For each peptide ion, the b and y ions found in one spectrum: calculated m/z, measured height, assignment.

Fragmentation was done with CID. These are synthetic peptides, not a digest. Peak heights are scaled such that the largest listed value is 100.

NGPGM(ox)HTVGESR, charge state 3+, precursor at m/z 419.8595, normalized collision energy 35
172.072	10	b2
175.119	1	y1
196.100	1	y3++
224.611	9	y4++
262.151	14	y2
269.124	2	b3
274.145	1	y5++
305.624	1	b6++
324.669	3	y6++
326.146	2	b4
356.148	4	b7++
391.194	4	y3
393.199	18	y7++
405.682	9	b8++
448.215	56	y4
466.716	8	y8++
473.181	3	b5
495.227	30	y9++
498.714	5	b10++
542.230	1	b11++
543.753	100	y10++
547.283	8	y5
572.264	19	y11++
610.240	1	b6
648.331	2	y6
711.288	1	b7

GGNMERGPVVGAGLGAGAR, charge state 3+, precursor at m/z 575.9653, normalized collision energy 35
175.119	2	y1
216.122	1	y5++
229.093	1	b3
246.156	2	y2
301.174	2	y7++
303.178	10	y3
323.142	1	b6++
336.693	1	y8++
351.653	1	b7++
360.134	3	b4
365.204	4	y9++
374.215	12	y4
400.179	2	b8++
414.738	8	y10++
431.236	41	y5
449.714	4	b9++
464.272	2	y11++
489.176	6	b5
499.248	19	b10++
512.799	10	y12++
527.759	17	b11++
541.309	11	y13++
544.320	23	y6
563.277	100	b12++
591.788	15	b13++
601.342	24	y7
619.360	6	y14++
645.277	6	b6
648.330	80	b14++
672.379	9	y8
676.841	29	b15++
683.881	17	y15++
702.299	4	b7
712.359	38	b16++
729.400	26	y9
740.870	15	b17++
749.401	20	y16++
776.388	8	b18++
799.352	5	b8
806.423	8	y17++
828.469	3	y10
898.420	5	b9
927.537	1	y11
997.488	3	b10
1024.590	1	y12
1054.510	1	b11
1081.611	1	y13
1125.547	1	b12
1182.568	1	b13

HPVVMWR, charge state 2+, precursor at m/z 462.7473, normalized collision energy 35
175.119	2	y1
217.132	1	b4++
235.119	26	b2
296.157	1	y4++
334.187	2	b3
361.198	2	y2
375.691	1	b6++
394.218	100	y6++
433.256	3	b4
492.239	5	y3
564.296	1	b5
591.307	28	y4
690.376	35	y5
750.376	2	b6
787.428	50	y6

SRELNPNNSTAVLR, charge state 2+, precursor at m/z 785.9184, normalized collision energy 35
244.140	5	b2
288.203	6	y2
373.183	7	b3
387.271	4	y3
406.206	1	b7++
437.741	2	y8++
458.309	9	y4
463.228	4	b8++
486.267	12	b4
506.744	3	b9++
543.289	2	y10++
557.268	4	b10++
559.356	7	y5
592.786	7	b11++
599.831	2	y11++
600.310	38	b5
642.321	5	b12++
646.388	8	y6
664.352	2	y12++
697.363	8	b6
698.863	5	b13++
742.402	22	y13++
760.431	12	y7
811.406	5	b7
874.474	4	y8
925.449	7	b8
971.527	100	y9
1012.481	4	b9
1085.570	25	y10
1113.528	4	b10
1184.565	15	b11
1198.654	14	y11
1283.634	15	b12
1327.696	17	y12
1396.718	26	b13

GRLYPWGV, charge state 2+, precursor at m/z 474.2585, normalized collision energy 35
175.108	34	y2
214.130	2	b2
294.169	1	b5++
327.214	8	b3
361.187	8	y3
387.208	12	b6++
415.719	85	b7++
445.748	13	y7++
458.240	93	y4
490.277	100	b4
587.330	5	b5
621.303	62	y5
734.387	45	y6
773.409	94	b6
830.431	39	b7

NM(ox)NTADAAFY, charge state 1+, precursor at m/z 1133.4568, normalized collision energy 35
329.150	1	y2
376.129	2	b3
400.187	1	y3
471.224	1	y4
477.176	6	b4
548.213	7	b5
586.251	1	y5
657.288	2	y6
663.240	22	b6
734.277	18	b7
758.336	3	y7
805.315	66	b8
872.378	6	y8
952.383	100	b9
1019.414	3	y9

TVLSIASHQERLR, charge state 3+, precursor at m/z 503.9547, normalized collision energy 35
175.119	1	y1
201.123	8	b2
222.656	1	y3++
287.177	1	y4++
288.203	1	y2
314.207	1	b3
351.206	1	y5++
401.239	1	b4
405.229	1	b8++
419.736	1	y6++
444.304	1	y3
463.252	2	y7++
469.259	1	b9++
498.770	6	y8++
514.324	1	b5
533.780	1	b10++
555.312	3	y9++
573.347	1	y4
585.361	1	b6
598.828	16	y10++
655.370	100	y11++
668.373	1	b12++
672.393	1	b7
701.405	1	y5
704.905	1	y12++
809.452	1	b8
838.464	1	y6
937.510	1	b9
1066.553	1	b10

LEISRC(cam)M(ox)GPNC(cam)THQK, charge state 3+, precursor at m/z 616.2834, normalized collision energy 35
243.134	12	b2
257.143	1	y4++
275.171	2	y2
300.179	1	b5++
337.158	1	y5++
356.218	1	b3
380.195	1	b6++
394.179	1	y6++
412.230	2	y3
442.706	3	y7++
443.250	3	b4
453.712	1	b7++
471.217	4	y8++
482.223	1	b8++
513.278	2	y4
530.749	6	b9++
544.734	3	y9++
599.351	8	b5
624.750	1	y10++
667.786	1	b11++
673.309	5	y5
702.800	2	y11++
718.310	1	b12++
746.316	29	y12++
759.382	2	b6
786.839	7	b13++
787.352	7	y6
802.858	100	y13++
850.869	7	b14++
867.379	22	y14++
884.404	3	y7
906.417	2	b7
941.426	3	y8
963.439	2	b8
1060.491	1	b9
1334.565	1	b11
1435.613	1	b12
1572.672	1	b13